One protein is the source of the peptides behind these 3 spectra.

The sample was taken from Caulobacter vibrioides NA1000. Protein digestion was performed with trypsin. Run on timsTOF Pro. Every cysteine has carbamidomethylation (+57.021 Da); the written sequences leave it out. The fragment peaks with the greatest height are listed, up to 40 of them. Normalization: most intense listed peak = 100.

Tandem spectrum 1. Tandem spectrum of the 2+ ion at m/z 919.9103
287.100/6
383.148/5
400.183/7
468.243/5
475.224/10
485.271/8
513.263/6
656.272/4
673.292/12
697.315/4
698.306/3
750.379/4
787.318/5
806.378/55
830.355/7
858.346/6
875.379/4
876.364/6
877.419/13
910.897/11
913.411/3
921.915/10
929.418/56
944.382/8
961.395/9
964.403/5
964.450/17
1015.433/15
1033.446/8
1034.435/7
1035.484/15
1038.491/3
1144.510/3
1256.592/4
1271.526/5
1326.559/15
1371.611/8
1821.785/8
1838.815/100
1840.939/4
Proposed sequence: NGDLLCMASAPSFDANR 0.99
Peak assignments: b3 = 287.100, b4 = 400.183, y4 = 475.224, a5 = 485.271, b5 = 513.263, b6-NH3 = 656.272, b6 = 673.292, b7-NH3 = 787.318, y7 = 806.378, b8-NH3 = 858.346, b8 = 875.379, y8 = 877.419, prec-H2O²⁺ = 910.897, b9-H2O = 944.382, y9 = 964.450, b10-H2O = 1015.433, b10 = 1033.446, y10 = 1035.484, y12 = 1326.559, prec = 1838.815

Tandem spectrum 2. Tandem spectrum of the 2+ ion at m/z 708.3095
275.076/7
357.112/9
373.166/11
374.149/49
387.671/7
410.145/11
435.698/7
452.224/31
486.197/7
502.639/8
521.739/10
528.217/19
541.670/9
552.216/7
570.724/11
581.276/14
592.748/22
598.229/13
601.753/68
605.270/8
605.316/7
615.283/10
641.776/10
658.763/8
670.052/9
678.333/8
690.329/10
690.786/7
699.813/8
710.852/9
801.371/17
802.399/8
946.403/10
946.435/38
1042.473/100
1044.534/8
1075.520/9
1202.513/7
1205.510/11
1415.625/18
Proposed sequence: VNCPGSWYYGGR 0.99
Peak assignments: b3 = 374.149, y7-H2O²⁺ = 435.698, y4 = 452.224, y9²⁺ = 521.739, b5 = 528.217, y10-H2O²⁺ = 592.748, b6-NH3 = 598.229, y10²⁺ = 601.753, y5 = 615.283, y6 = 801.371, y9 = 1042.473, y10 = 1202.513

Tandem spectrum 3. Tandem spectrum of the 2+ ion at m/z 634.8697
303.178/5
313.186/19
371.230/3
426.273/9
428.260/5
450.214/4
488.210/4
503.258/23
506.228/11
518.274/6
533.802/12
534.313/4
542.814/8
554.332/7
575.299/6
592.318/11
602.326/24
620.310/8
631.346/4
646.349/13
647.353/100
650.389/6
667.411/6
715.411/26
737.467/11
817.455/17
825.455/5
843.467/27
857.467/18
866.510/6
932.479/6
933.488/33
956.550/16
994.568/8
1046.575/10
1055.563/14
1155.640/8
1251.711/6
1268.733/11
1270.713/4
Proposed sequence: LAQLQLVEAQR 0.99
Peak assignments: y2 = 303.178, b3 = 313.186, b4 = 426.273, y4 = 503.258, y9-H2O²⁺ = 533.802, y9²⁺ = 542.814, b5 = 554.332, y5 = 602.326, b6-NH3 = 650.389, b6 = 667.411, y6 = 715.411, y7-H2O = 825.455, y7 = 843.467, y8 = 956.550, y10 = 1155.640, prec = 1268.733

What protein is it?
Cell elongation specific D,D-transpeptidase (CCNA_01615, A0A0H3C8J0).

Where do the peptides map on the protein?
LAQLQLVEAQR (40-50), NGDLLCMASAPSFDANR (286-302), VNCPGSWYYGGR (357-368).

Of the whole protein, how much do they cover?
Sequence coverage: 40/672 residues, 6%.